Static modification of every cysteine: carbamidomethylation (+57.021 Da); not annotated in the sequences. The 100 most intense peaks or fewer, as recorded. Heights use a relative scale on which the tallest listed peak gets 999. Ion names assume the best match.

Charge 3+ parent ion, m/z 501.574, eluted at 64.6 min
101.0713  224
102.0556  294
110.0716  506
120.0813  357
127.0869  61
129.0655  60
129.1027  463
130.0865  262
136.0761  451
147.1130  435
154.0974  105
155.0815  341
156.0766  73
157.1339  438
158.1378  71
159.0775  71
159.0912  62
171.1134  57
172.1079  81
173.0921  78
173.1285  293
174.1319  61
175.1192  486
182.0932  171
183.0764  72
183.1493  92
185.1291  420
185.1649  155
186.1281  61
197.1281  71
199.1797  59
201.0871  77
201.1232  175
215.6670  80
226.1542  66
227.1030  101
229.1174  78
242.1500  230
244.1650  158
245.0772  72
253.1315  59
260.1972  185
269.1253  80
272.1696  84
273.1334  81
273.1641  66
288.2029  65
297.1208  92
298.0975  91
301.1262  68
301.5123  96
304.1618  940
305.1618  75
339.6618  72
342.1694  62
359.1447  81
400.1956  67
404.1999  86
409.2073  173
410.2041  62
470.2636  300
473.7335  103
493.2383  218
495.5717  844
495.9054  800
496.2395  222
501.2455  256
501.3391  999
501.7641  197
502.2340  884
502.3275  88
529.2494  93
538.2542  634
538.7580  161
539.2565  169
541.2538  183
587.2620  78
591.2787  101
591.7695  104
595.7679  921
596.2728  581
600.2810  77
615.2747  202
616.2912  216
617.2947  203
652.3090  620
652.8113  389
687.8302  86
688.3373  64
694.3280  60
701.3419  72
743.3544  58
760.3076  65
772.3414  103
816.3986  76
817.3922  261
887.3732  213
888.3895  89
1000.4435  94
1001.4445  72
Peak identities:
mz,ion
175.1192,y1+ +R
304.1618,y2+ +E
473.7335,y7++
538.2542,y8++ +E
595.7679,y9++ +D
652.3090,y10++ +L
687.8302,y11++ +A
600.2810,b10++
529.2494,y8-H2O++
182.0932,b2-H2O+
183.0764,b2-NH3+
410.2041,b4-H2O+
591.2787,b10-H2O++
591.7695,b10-NH3++
101.0713,a1+
172.1079,a2+
495.5717,prec-H2O+++
102.0556,imm E
305.1618,y2+ 13C
495.9054,prec-H2O+++ 13C
496.2395,prec-H2O+++ 13C2
538.7580,y8++ 13C
539.2565,y8++ 13C2
596.2728,y9++ 13C
652.8113,y10++ 13C
688.3373,y11++ 13C
Sequence: QALDEELERDER (prob. 0.99)
Modified residues: none; Formula: C60H99N19O26; Matched intensity: 40%; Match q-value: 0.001; Protein: Pyruvate dehydrogenase E1 component subunit beta (PDHB, A0A1D5P1U2); Neutral mass: 1501.700 Da; Stretches of unproven order: E6-D10

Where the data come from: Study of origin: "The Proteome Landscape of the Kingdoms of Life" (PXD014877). The sample: organism: Gallus gallus; fraction: high-pH fraction 7. Digestion protease: trypsin. The peptide ions were fragmented by HCD; the mass spectrometer was Q Exactive.